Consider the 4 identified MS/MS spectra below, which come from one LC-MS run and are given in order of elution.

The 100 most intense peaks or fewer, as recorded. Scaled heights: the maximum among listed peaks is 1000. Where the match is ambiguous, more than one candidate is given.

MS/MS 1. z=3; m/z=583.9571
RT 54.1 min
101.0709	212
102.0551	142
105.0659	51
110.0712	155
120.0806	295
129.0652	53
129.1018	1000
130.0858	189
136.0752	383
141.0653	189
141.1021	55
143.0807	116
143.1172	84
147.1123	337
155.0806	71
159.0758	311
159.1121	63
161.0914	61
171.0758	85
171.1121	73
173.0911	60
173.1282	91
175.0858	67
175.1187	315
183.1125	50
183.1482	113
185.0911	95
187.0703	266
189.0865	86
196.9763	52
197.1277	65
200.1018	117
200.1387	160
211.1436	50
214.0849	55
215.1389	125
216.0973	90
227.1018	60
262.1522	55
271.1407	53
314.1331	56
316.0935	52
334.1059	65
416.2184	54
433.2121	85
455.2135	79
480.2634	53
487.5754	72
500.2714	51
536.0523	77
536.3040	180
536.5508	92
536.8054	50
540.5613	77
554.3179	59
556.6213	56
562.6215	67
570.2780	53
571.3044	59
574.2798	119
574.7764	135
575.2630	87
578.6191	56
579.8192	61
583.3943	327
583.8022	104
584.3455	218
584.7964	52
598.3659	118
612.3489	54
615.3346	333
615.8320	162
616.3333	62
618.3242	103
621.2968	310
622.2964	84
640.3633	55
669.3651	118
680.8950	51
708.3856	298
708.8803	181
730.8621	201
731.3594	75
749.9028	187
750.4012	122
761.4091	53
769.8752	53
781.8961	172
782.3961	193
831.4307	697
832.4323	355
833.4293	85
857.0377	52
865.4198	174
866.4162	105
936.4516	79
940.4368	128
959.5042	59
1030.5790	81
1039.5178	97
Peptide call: GEM[Oxidation]SVAQAKPLPSFDR via the M+1 peak, 90%
Mods: oxidation on M3 | Theoretical neutral mass: 1747.8563 Da | Protein: heme oxygenase (biliverdin-producing) (AXG93_1660s1130, A0A176VTB3) | Protein positions: 197-212 | Residues whose order the peaks leave open: G1-E2, S4-V5, P10-L11, P12-D15
Assigned peaks: y1 at 175.12 | y5 at 621.30 | y7 at 831.43 | y7^2 at 416.22 | y8^2 at 480.26 | y9 at 1030.58 | y10^2 at 579.82 | y11^2 at 615.33 | y13^2 at 708.39 | y14^2 at 781.90 | b2 at 187.07 | b3 at 334.11 | y10-17^2 at 571.30 | y14-64^2 at 749.90 | b3-18 at 316.09 | a2 at 159.08 | internal-AQA at 271.14 | immonium Q at 101.07 | immonium E at 102.06 | immonium F at 120.08 | y11^2 iso1 at 615.83 | y11^2 iso2 at 616.33 | y5 iso1 at 622.30 | y14-64^2 iso1 at 750.40 | y14^2 iso1 at 782.40 | y7 iso1 at 832.43 | y7 iso2 at 833.43

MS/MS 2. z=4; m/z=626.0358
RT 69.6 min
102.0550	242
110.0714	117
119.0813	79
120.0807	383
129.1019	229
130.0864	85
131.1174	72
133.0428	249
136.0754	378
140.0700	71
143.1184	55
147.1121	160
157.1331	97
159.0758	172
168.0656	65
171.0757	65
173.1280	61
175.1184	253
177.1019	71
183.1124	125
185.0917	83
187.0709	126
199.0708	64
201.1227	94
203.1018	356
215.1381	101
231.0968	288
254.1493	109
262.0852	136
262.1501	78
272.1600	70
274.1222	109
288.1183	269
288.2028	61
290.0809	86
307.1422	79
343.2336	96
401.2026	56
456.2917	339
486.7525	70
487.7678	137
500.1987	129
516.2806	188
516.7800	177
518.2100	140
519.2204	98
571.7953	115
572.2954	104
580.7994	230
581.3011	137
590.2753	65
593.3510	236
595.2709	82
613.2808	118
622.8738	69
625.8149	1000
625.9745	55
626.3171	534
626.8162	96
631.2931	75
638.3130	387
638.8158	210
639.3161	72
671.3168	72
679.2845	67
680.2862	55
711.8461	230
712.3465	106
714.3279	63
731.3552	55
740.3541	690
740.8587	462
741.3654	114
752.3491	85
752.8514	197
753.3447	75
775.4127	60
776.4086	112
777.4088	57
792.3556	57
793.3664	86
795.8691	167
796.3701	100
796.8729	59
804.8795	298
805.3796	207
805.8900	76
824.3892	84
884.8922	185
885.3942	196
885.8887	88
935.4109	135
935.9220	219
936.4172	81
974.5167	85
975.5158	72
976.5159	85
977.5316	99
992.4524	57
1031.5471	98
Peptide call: TETGEITC[Carbamidomethyl]EGFDEGPHFHPIAR via the M+1 peak, 99%
Mods: carbamidomethylation on C8 | Theoretical neutral mass: 2499.1125 Da | Residues whose order the peaks leave open: T1-E2, T3-E5, P15-F17, P19-A21
Assigned peaks: y1 at 175.12 | y4 at 456.29 | y5 at 593.35 | y8 at 974.52 | y8^2 at 487.77 | y9 at 1031.55 | y9^2 at 516.28 | y10^2 at 580.80 | y11^2 at 638.31 | y12^2 at 711.85 | y13^2 at 740.35 | y14^2 at 804.88 | y15^2 at 884.89 | y16^2 at 935.41 | b2 at 231.10 | b5 at 518.21 | b6 at 631.29 | y10-18^2 at 571.80 | y13-18^2 at 731.36 | y14-18^2 at 795.87 | b5-18 at 500.20 | b6-18 at 613.28 | b7-18 at 714.33 | a2 at 203.10 | internal-TG at 159.08 | internal-GE at 187.07 | internal-IT at 215.14 | internal-TC[Carbamidomethyl] at 262.09 | internal-ETG at 288.12 | internal-C[Carbamidomethyl]E at 290.08 | internal-TGEI at 401.20 | immonium E at 102.06 | immonium H at 110.07 | immonium F at 120.08 | immonium C(cam) at 133.04 | y9^2 iso1 at 516.78 | y10-18^2 iso1 at 572.30 | y10^2 iso1 at 581.30 | y11^2 iso1 at 638.82 | y11^2 iso2 at 639.32 | y12^2 iso1 at 712.35 | y13^2 iso1 at 740.86 | y13^2 iso2 at 741.37 | y14-18^2 iso1 at 796.37 | y14-18^2 iso2 at 796.87 | y14^2 iso1 at 805.38 | y15^2 iso1 at 885.39 | y15^2 iso2 at 885.89 | y8 iso1 at 975.52 | y8 iso2 at 976.52

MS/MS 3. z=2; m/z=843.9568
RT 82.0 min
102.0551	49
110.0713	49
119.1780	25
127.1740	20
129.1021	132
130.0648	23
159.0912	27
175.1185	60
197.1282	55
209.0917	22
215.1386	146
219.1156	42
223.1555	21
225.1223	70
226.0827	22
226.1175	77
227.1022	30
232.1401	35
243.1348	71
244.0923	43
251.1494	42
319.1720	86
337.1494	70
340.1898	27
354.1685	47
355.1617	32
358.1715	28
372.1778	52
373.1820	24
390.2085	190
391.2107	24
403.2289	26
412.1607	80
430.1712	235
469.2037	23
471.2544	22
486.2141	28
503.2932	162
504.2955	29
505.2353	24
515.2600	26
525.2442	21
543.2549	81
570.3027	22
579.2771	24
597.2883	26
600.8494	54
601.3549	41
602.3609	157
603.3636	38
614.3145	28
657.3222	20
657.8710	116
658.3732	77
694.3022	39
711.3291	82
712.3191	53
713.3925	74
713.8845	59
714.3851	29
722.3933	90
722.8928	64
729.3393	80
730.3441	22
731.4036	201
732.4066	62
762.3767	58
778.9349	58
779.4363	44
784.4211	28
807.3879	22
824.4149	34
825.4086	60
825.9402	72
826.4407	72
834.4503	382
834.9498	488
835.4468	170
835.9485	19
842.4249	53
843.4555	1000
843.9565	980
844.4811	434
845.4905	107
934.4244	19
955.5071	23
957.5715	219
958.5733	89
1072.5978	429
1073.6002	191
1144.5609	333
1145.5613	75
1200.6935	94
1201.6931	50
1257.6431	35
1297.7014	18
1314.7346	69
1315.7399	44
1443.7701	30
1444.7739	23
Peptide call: ELENKDILEVIASGR via the M+1 peak, 99%
Mods: none | Theoretical neutral mass: 1684.8996 Da | Protein: Uncharacterized protein (AXG93_2145s1470, A0A176VYG5) | Protein positions: 45-59 | Residues whose order the peaks leave open: none
Assigned peaks: y1 at 175.12 | y2 at 232.14 | y3 at 319.17 | y4 at 390.21 | y5 at 503.29 | y6 at 602.36 | y7 at 731.40 | y9 at 957.57 | y10 at 1072.60 | y11 at 1200.69 | y11^2 at 600.85 | y12 at 1314.73 | y12^2 at 657.87 | y13 at 1443.77 | y13^2 at 722.39 | y14^2 at 778.93 | b2 at 243.13 | b3 at 372.18 | b4 at 486.21 | b5 at 614.31 | b6 at 729.34 | b8 at 955.51 | y7-18 at 713.39 | y12-17 at 1297.70 | y13-17^2 at 713.88 | b2-18 at 225.12 | b3-18 at 354.17 | b5-17 at 597.29 | b6-18 at 711.33 | b6-17 at 712.32 | b7-18 at 824.41 | a1 at 102.06 | a2 at 215.14 | prec-18^2 at 834.45 | prec-17^2 at 834.95 | prec^2 at 843.46 | internal-EN-18 at 226.08 | internal-EN at 244.09 | internal-NKD at 358.17 | internal-NKDI at 471.25 | b3 iso1 at 373.18 | y4 iso1 at 391.21 | y5 iso1 at 504.30 | y11^2 iso1 at 601.35 | y6 iso1 at 603.36 | y12^2 iso1 at 658.37 | y13-17^2 iso1 at 714.39 | y13^2 iso1 at 722.89 | b6 iso1 at 730.34 | y7 iso1 at 732.41 | y14^2 iso1 at 779.44 | prec-17^2 iso1 at 835.45 | prec-17^2 iso2 at 835.95 | prec^2 iso1 at 843.96 | y9 iso1 at 958.57 | y10 iso1 at 1073.60 | y11 iso1 at 1201.69 | y12 iso1 at 1315.74 | y13 iso1 at 1444.77

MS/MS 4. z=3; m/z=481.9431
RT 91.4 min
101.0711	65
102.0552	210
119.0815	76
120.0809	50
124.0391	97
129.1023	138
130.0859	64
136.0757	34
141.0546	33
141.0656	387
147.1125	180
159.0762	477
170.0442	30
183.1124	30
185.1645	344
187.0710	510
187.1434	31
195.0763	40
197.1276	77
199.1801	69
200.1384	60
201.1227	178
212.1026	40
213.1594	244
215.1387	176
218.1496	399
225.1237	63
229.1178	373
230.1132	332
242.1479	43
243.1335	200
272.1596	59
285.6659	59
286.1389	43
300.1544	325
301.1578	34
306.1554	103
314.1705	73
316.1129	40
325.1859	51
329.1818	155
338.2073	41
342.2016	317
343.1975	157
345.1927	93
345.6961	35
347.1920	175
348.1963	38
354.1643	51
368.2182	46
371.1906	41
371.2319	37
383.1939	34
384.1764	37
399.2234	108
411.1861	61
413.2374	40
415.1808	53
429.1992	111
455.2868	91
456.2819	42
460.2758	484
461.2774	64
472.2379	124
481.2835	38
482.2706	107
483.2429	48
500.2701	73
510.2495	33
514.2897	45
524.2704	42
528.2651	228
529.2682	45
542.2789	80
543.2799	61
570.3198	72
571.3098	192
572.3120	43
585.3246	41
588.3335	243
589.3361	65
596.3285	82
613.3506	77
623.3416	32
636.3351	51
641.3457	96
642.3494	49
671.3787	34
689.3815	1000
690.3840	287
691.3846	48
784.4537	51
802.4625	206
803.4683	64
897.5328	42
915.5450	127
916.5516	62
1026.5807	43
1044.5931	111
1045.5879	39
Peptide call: GEIVELITQLEAK via the M+1 peak, 99%
Mods: none | Theoretical neutral mass: 1441.8028 Da | Protein: Plastid lipid-associated protein/fibrillin conserved domain-containing protein (AXG93_4605s1020, A0A176WNQ1) | Protein positions: 120-132 | Residues whose order the peaks leave open: G1-E2
Assigned peaks: y1 at 147.11 | y2 at 218.15 | y3 at 347.19 | y4 at 460.28 | y5 at 588.33 | y6 at 689.38 | y6^2 at 345.19 | y7 at 802.46 | y8 at 915.55 | y9 at 1044.59 | b2 at 187.07 | b3 at 300.15 | b4 at 399.22 | b5 at 528.27 | b6 at 641.35 | y1-18 at 129.10 | y1-17 at 130.09 | y2-18 at 200.14 | y2-17 at 201.12 | y3-18 at 329.18 | y5-18 at 570.32 | y5-17 at 571.31 | y5-18^2 at 285.67 | y7-18 at 784.45 | y8-18 at 897.53 | y9-18 at 1026.58 | y9-17^2 at 514.29 | b5-18 at 510.25 | b6-18 at 623.34 | a2 at 159.08 | a3 at 272.16 | a5 at 500.27 | a6 at 613.35 | internal-IV-28 at 185.16 | internal-IT-28 at 187.14 | internal-IT-18 at 197.13 | internal-TQ-18 at 212.10 | internal-IV at 213.16 | internal-IT at 215.14 | internal-EI-18 at 225.12 | internal-VE at 229.12 | internal-TQ at 230.11 | internal-QL at 242.15 | internal-EI at 243.13 | internal-LEA at 314.17 | internal-ITQ-18 at 325.19 | internal-EIV at 342.20 | internal-ITQ at 343.20 | internal-QLE at 371.19 | internal-IVEL at 455.29 | internal-LITQ at 456.28 | internal-TQLE at 472.24 | immonium Q at 101.07 | immonium E at 102.06 | b3 iso1 at 301.16 | y6^2 iso1 at 345.70 | y3 iso1 at 348.20 | y4 iso1 at 461.28 | b5 iso1 at 529.27 | y5-17 iso1 at 572.31 | y5 iso1 at 589.34 | b6 iso1 at 642.35 | y6 iso1 at 690.38 | y6 iso2 at 691.38 | y7 iso1 at 803.47 | y8 iso1 at 916.55 | y9 iso1 at 1045.59

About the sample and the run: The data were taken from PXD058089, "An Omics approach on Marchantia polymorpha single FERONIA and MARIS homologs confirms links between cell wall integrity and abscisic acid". Species sampled: Marchantia polymorpha. Sample conditions: run type: fraction series; material: thallus with rhizoids; pooled conditions: Tak-1, Tak-2, Mpfer-1, Mpmri-1; extract: strong cation exchange fractionation; fraction: SCX fraction 8. The digest was prepared with trypsin. The mass spectrometer used was Q Exactive Plus, with HCD as the fragmentation method.